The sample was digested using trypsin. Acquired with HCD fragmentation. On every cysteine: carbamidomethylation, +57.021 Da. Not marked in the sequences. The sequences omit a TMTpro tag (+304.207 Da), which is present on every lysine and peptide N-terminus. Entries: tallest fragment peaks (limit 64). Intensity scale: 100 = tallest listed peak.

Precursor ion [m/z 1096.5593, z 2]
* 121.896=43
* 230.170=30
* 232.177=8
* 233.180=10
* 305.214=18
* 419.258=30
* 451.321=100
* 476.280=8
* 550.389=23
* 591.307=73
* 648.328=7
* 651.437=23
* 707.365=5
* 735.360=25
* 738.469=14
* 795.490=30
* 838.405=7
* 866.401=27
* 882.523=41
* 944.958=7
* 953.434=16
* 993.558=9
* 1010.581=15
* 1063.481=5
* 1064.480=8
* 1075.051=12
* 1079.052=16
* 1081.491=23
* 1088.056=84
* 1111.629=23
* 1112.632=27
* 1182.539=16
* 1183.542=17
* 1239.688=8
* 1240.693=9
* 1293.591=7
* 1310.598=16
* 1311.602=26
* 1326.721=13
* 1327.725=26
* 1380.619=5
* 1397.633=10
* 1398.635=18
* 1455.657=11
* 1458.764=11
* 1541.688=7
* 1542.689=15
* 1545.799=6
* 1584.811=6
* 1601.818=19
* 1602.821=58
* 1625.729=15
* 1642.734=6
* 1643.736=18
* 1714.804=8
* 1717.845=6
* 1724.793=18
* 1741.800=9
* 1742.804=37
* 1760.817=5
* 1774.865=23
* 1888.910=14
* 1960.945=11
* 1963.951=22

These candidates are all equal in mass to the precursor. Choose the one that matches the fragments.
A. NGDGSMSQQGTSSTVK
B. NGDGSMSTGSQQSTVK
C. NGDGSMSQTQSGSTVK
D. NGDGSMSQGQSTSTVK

Answer: C (NGDGSMSQTQSGSTVK).

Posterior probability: 99%
Marked peaks: 451.32 y1, 550.39 y2, 651.44 y3, 738.47 y4, 795.49 y5, 882.52 y6, 1010.58 y7, 1111.63 y8, 1239.69 y9, 1326.72 y10, 1601.82 y13, 419.26 b1, 476.28 b2, 591.31 b3, 648.33 b4, 735.36 b5, 866.40 b6, 953.43 b7, 1081.49 b8, 1182.54 b9, 1310.60 b10, 1397.63 b11, 1541.69 b13, 1642.73 b14, 1741.80 b15, 993.56 y7-NH3, 1063.48 b8-H2O, 707.37 a5, 838.41 a6, 1088.06 p-NH3++, 305.21 intact tag, 1112.63 y8 13C, 1183.54 b9 13C, 1240.69 y9 13C